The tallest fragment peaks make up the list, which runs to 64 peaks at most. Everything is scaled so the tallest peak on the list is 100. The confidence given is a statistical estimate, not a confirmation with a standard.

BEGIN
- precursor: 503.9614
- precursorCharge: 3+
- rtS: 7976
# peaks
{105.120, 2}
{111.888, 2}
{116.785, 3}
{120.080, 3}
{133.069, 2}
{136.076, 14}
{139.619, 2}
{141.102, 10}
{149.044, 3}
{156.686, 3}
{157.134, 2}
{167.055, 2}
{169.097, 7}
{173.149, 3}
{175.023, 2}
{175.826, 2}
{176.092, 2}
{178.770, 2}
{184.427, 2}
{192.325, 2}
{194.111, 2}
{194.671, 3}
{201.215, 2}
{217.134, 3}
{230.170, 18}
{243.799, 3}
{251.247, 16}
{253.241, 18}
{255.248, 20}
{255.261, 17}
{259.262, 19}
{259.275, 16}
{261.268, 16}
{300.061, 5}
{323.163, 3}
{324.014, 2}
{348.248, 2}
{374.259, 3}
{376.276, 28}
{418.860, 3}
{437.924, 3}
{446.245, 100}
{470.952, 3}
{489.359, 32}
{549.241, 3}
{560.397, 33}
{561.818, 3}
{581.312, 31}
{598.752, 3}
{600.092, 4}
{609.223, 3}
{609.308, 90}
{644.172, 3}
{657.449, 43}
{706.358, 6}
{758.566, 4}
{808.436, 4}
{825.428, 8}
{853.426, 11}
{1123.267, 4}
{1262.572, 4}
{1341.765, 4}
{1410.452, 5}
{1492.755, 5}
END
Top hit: [+229.1629]-TDYPFPALK[+229.1629], 0.99
PTMs: a TMT 6/10/11-plex tag on the N-terminus and a TMT 6/10/11-plex tag on K9; Formula: C67[13C]8H114N12[15N]2O18; Mass error: -1.4 ppm; Explained intensity: 64%; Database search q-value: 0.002; Protein's organism: Mytilus galloprovincialis; Neutral mass: 1508.862 Da; Residues the ladder does not order: T1-D2
Labelled peaks: 120.080 is imm(F) | 136.076 is imm(Y) | 141.102 is int PA-CO | 169.097 is int PA | 230.170 is intact tag | 376.276 is y1 | 446.245 is b2 | 489.359 is y2 | 560.397 is y3 | 581.312 is a3 | 609.308 is b3 | 657.449 is y4 | 706.358 is b4 | 825.428 is a5 | 853.426 is b5

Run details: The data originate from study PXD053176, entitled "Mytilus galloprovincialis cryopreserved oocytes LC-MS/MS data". Derived from Mytilus galloprovincialis. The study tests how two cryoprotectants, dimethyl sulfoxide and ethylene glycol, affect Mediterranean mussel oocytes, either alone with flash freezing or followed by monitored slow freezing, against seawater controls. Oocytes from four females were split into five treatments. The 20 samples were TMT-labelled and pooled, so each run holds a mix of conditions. Conditions of this sample: material: oocytes; multiplexed conditions: seawater control, DMSO 1.5 M, ethylene glycol 1.5 M, each cryoprotectant with flash freezing or monitored slow freezing; fraction: 6. The proteins had been digested by trypsin. These spectra were measured on LTQ Orbitrap Elite.